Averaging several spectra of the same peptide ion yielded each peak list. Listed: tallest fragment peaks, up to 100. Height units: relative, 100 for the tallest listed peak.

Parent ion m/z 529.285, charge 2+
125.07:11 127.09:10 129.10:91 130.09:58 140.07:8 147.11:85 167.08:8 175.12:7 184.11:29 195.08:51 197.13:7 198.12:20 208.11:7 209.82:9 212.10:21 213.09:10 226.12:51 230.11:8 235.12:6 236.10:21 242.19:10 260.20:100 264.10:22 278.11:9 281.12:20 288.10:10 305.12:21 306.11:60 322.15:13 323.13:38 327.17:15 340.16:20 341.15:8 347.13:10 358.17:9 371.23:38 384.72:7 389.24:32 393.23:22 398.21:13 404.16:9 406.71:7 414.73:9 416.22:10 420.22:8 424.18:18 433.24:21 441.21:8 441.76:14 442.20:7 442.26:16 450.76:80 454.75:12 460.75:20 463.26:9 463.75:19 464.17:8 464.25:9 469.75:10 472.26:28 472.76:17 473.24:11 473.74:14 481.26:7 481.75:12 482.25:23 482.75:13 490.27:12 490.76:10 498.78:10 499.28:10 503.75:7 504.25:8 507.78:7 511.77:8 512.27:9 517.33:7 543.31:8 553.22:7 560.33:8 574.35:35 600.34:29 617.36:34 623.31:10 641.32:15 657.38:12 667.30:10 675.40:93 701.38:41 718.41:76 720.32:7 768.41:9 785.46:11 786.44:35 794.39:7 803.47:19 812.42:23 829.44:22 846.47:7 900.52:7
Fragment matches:
  147.11 y1 +K
  260.20 y2 +I
  389.24 y3 +E
  560.33 y4 +K[Carbamyl]
  617.36 y5 +G
  718.41 y6 +T
  846.47 y7 +Q
  472.26 y8^2+ +P
  212.10 b2 +NP
  340.16 b3 +Q
  441.21 b4 +T
  129.10 y1-18
  130.09 y1-17
  242.19 y2-18
  371.23 y3-18
  543.31 y4-17
  600.34 y5-17
  701.38 y6-17
  829.44 y7-17
  414.73 y7-18^2+
  463.26 y8-18^2+
  463.75 y8-17^2+
  195.08 b2-17
  322.15 b3-18
  323.13 b3-17
  424.18 b4-17
  184.11 a2
  327.17 int. PQT
  358.17 int. GK[Carbamyl]E
  464.25 y8-17^2+ iso1
  472.76 y8^2+ iso1
Assignment: NPQTGK[Carbamyl]EIK, probability 0.85; or [Carbamyl]-NPQTGKEIK, probability 0.15
Positional isomers that this scan does not fully resolve.
Modified residues: carbamylation on K6 | Elemental formula: C44H76N14O16 | Calculated mass: 1056.5564 Da | Share of listed intensity explained: 47% | Cleavages seen: 8 of 8 | From protein: DNA-binding protein HU-alpha (hupA, P0ACF0) | Residues: 62-70 | Organism: Escherichia coli

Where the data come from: Sample species: Escherichia coli. Acquired with HCD fragmentation.